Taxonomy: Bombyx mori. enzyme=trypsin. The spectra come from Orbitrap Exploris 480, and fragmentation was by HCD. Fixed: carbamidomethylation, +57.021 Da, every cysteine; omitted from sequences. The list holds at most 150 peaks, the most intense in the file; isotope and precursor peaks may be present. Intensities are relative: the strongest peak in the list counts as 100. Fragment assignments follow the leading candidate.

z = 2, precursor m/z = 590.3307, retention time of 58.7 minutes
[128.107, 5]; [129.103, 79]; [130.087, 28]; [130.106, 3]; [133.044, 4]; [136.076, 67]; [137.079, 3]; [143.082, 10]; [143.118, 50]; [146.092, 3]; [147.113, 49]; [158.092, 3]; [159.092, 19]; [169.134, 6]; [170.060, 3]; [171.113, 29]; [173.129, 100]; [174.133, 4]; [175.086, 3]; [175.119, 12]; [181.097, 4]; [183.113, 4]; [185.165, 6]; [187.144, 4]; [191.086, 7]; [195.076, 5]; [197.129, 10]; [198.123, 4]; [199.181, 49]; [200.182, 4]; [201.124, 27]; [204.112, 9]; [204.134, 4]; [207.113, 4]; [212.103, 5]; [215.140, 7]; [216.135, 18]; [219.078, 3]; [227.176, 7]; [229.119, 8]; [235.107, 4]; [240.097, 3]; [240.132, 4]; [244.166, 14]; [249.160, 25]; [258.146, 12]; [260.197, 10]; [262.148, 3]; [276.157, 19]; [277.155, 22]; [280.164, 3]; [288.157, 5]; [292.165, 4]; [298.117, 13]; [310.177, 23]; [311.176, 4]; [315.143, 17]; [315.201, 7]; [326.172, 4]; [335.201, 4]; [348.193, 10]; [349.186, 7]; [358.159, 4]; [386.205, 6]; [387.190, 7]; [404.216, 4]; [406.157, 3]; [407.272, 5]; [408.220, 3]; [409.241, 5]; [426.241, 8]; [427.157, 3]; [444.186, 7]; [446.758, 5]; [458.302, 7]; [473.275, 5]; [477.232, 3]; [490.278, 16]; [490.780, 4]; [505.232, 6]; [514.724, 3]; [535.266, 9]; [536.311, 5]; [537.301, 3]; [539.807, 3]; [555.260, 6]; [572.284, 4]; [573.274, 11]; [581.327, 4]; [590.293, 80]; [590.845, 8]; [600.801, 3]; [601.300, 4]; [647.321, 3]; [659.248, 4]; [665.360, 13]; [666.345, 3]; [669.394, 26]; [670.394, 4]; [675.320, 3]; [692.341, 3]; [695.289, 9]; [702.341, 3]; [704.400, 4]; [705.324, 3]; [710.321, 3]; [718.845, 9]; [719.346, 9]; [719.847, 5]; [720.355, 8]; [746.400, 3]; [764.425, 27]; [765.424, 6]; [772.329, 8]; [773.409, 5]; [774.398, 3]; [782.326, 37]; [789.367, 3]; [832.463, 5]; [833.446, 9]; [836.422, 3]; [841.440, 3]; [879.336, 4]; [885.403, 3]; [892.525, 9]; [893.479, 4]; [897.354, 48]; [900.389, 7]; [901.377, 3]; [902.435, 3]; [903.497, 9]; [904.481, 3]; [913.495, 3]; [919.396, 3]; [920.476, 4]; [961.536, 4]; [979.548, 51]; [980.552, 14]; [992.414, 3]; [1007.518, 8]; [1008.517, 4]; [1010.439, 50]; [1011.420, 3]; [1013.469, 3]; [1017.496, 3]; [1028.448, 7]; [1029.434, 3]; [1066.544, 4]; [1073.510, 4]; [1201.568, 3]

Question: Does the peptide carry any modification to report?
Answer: None to report.

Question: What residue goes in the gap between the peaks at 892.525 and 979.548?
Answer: They sit 87.023 apart, and that matches serine (S) (residue mass 87.032).

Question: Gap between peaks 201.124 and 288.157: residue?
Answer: The distance between the peaks is 87.033, which fits the residue mass of serine (S), 87.032.

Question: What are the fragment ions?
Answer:
y_1	147.113
y_2	260.197
y_3	407.272
y_4	536.311
y_5	665.360
y_6	764.425
y_7	892.525
y_7^2	446.758
y_8	979.548
y_8^2	490.278
y_9^2	539.807
b_2	201.124
b_3	288.157
b_7	773.409
b_8	920.476
y_1-H2O	129.103
y_1-NH3	130.087
y_6-H2O	746.400
y_8-H2O	961.536
b_2-H2O	183.113
b_5-H2O^2	249.160
a_2	173.129
prec-H2O^2	581.327
int VSK	315.201
int VEE	358.159
int VEEF	505.232
y_1-H2O M+1	130.106
a_2 M+1	174.133
y_8^2 M+1	490.780
y_6 M+1	765.424
y_8 M+1	980.552

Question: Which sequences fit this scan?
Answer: TVSKVEEFLK (0.90)
Apparently also in the isolation window: LYAYPVTQPK/2 at m/z 590.32, with y_2 244.166, b_2 277.155, b_3 348.193, y_4 473.275, y_6 669.394, y_7 832.463, y_8 903.497